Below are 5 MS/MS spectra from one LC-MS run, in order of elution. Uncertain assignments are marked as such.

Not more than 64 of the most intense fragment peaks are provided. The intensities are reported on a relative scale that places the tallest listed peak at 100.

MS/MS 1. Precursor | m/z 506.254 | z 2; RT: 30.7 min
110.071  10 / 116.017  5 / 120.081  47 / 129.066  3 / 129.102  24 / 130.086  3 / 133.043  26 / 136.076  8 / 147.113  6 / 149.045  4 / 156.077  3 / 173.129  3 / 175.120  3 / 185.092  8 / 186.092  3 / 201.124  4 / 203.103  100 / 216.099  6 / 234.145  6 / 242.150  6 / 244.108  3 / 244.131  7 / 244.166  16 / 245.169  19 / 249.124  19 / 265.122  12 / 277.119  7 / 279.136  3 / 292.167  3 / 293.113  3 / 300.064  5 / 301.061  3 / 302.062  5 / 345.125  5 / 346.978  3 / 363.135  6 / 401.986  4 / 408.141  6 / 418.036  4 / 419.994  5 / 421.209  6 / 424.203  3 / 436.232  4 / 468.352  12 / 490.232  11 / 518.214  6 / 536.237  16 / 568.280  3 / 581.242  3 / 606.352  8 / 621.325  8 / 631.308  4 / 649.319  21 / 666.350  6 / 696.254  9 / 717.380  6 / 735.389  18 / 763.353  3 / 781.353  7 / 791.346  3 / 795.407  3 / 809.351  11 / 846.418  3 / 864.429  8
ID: FEETTGISK - good
Explained intensity: 27%; Bond coverage: 5 of 8; Protein match: Bifunctional epoxide hydrolase 2 (ephx2, Q5PRC6)
Peak annotations: 120.081 [immonium F], 129.102 [y1-H2O], 130.086 [y1-NH3], 147.113 [y1], 234.145 [y2], 249.124 [a2], 277.119 [b2], 424.203 [y8-NH3²⁺], 606.352 [y6], 717.380 [y7-H2O], 735.389 [y7], 846.418 [y8-H2O], 864.429 [y8]

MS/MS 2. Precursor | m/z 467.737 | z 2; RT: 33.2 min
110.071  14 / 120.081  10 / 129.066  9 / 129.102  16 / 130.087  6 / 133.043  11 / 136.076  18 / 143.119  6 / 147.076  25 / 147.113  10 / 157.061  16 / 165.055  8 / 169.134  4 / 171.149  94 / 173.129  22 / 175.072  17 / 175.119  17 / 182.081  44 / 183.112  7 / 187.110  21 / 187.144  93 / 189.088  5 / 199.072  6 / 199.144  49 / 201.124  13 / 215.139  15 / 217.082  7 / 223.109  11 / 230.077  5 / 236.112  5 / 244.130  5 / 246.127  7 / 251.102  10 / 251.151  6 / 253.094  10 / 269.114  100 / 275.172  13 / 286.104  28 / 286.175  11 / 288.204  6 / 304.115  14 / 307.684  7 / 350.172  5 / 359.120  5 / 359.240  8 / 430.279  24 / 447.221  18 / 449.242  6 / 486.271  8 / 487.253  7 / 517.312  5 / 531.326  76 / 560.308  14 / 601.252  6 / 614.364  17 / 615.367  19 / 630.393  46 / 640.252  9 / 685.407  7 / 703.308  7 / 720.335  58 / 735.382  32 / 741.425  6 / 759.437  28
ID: TIC[+57.0215]LGDGAK - good
Explained intensity: 23%; Bond coverage: 5 of 8; Protein match: Nucleophosmin/nucleoplasmin, 3 (npm3, Q5BLA5)
Peak annotations: 129.102 [y1-H2O], 130.087 [y1-NH3], 133.043 [immonium C(cam)], 147.113 [y1], 187.144 [a2], 201.124 [y2-NH3], 215.139 [b2], 230.077 [internal GDG], 275.172 [y3], 447.221 [y5], 560.308 [y6], 703.308 [y7-NH3], 720.335 [y7]

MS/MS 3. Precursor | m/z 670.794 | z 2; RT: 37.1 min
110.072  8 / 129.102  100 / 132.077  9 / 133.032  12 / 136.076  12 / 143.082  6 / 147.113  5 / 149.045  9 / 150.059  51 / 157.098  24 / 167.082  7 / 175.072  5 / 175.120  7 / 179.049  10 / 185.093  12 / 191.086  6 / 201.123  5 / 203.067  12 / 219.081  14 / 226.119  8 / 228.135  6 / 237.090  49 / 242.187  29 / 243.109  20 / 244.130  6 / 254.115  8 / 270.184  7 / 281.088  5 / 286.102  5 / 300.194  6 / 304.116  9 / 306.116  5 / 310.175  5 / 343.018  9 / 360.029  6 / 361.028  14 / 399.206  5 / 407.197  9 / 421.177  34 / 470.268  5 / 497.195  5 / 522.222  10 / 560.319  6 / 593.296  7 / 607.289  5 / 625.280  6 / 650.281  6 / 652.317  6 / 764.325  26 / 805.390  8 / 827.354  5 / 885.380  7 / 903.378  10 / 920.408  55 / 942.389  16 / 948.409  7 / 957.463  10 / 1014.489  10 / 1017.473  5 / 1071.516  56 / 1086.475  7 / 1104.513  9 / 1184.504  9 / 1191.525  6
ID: unassigned

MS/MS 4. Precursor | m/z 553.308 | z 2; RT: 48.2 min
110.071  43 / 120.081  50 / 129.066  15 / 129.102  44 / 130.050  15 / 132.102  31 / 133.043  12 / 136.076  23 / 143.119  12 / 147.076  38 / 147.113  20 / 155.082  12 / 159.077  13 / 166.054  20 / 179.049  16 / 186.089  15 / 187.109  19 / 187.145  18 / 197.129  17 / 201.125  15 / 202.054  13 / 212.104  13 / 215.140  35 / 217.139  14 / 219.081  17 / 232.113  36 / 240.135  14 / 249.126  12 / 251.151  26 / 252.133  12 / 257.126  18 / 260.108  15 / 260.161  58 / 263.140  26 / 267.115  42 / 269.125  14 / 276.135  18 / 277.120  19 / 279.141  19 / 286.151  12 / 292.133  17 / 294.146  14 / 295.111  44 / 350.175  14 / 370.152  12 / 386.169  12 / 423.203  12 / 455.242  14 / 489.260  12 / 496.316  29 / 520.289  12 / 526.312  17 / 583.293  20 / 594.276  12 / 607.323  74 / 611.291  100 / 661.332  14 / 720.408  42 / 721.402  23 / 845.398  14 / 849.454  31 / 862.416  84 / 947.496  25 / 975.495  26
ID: unknown

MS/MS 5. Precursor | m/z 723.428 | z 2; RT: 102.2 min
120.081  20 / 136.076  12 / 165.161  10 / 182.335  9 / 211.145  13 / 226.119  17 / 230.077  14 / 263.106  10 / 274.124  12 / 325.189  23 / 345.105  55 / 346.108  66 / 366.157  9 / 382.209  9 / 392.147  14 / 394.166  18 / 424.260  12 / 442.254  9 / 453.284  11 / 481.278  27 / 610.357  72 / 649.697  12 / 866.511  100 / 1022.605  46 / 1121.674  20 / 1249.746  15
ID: VPGAVGVPLPGVEVR - good
Explained intensity: 44%; Bond coverage: 5 of 14; Protein match: Malonate--CoA ligase ACSF3, mitochondrial (acsf3, A0AC58G137)
Peak annotations: 226.119 [internal PGA], 325.189 [b4], 382.209 [internal PGAVG], 424.260 [b5], 453.284 [a6], 481.278 [b6], 866.511 [y8], 1022.605 [y10], 1121.674 [y11], 1249.746 [y13]

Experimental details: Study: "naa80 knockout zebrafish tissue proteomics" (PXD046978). Material from Danio rerio was analysed. Conditions of this sample: material: gut; genotype: wild type. Protease used: trypsin. Mass spectrometer: Orbitrap Exploris 480. Fragmentation method: HCD.